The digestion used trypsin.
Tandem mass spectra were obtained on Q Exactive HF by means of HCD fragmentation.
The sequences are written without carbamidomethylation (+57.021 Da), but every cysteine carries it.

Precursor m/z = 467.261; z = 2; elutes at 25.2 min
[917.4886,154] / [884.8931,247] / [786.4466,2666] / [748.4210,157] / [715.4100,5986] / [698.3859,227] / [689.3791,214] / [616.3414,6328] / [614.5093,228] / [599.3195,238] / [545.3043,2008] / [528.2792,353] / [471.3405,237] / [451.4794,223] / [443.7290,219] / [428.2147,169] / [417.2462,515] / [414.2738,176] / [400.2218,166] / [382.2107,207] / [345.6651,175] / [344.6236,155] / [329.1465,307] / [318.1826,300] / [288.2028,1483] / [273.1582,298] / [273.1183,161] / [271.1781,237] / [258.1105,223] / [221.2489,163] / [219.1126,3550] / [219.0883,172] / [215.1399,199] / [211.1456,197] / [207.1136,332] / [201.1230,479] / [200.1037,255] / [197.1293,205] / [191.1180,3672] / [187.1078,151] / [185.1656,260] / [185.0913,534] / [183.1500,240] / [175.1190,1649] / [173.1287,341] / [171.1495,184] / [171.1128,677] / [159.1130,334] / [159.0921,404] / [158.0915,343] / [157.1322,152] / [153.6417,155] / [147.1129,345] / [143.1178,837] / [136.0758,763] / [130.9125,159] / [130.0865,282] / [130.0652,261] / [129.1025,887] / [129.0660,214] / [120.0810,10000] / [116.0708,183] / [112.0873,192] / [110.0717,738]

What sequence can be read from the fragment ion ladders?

The precursor has m/z 467.261 and charge 2+, which gives a neutral mass of 932.507 Da.

Start at 19.018 (water plus a proton) and follow the y series from the C-terminus:
y1 175.1190: +156.1012 = R
y2 288.2028: +113.0838 = L/I
y3 417.2462: +129.0434 = E
y4 545.3043: +128.0581 = Q
y5 616.3414: +71.0371 = A
y6 715.4100: +99.0686 = V
y7 786.4466: +71.0366 = A
Delta mass, final y ion to intact peptide (MH+): 147.07 = F

We read the b series from the N-terminus, starting from a proton (1.007):
b2 219.1126: +218.1053 = a gap (could be A + F, in either order)
b3 318.1826: +99.0700 = V

The spectrum is assigned to FAVAQELR, calculated mass 932.508 Da. These steps cannot tell L from I.

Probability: 99%
Marked peaks: imm(F) (120.08), y5+ (616.34), y6+ (715.41), a2+ (191.12), b2+ (219.11), y7+ (786.45), y4+ (545.30), y1+ (175.12), y2+ (288.20), int. AV-CO (143.12), int. AV (171.11), y3+ (417.25), y4-NH3+ (528.28), y1-NH3+ (158.09), int. AQE (329.15), b3+ (318.18), y4++ (273.16), int. AQ (200.10), y5-NH3+ (599.32), y2-NH3+ (271.18), y6-NH3+ (698.39), int. QE (258.11), imm(R-NH3) (112.09), int. VAQE (428.21), y3-NH3+ (400.22)